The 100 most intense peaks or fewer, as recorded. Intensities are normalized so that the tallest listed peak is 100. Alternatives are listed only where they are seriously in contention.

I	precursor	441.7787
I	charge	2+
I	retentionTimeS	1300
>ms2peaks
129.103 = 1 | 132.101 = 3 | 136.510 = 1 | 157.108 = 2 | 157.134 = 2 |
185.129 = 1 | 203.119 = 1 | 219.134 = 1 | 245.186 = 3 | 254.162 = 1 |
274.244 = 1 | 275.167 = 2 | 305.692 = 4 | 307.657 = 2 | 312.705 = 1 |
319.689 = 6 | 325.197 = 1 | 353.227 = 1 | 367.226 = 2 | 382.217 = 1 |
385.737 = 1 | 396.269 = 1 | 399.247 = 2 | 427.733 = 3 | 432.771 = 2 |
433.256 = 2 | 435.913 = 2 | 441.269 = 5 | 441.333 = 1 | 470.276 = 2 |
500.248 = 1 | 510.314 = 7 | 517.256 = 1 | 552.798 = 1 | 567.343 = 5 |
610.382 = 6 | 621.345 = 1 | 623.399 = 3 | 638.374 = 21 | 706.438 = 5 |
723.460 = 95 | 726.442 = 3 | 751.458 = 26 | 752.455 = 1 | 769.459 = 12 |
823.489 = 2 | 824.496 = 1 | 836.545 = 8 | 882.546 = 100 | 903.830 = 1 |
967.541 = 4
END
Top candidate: RPAGKGAII
Confidence: 80%
Alternative assignments: RAPKGQIL 15%
More than one sequence is compatible with the scan.
Annotated peaks (best match):
y1: 132.101
y2: 245.186
b2: 254.162
b6-H2O²⁺: 275.167
b7²⁺: 319.689
b3: 325.197
b8-H2O²⁺: 367.226
b4: 382.217
precursor-H2O²⁺: 432.771
b5: 510.314
b6: 567.343
a7: 610.382
b7-NH3: 621.345
b7: 638.374
a8: 723.460
y8: 726.442
b8: 751.458
b8 iso1: 752.455
precursor: 882.546

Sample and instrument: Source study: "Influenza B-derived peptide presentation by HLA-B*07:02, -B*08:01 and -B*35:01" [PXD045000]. Source organism: Homo sapiens. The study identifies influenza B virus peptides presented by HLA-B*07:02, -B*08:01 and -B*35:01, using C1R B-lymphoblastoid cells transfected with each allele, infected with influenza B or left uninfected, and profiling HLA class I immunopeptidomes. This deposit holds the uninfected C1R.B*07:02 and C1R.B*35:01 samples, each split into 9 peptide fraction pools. The sample: strain: C1R.B*07:02; material: B-lymphoblastoid cells; genotype: transfected with HLA-B*07:02; treatment: uninfected; extract: HLA class I peptides immunopurified with W6/32 antibody; fraction: pool 2. The samples were not digested with a protease. Instrument for these spectra: Q Exactive.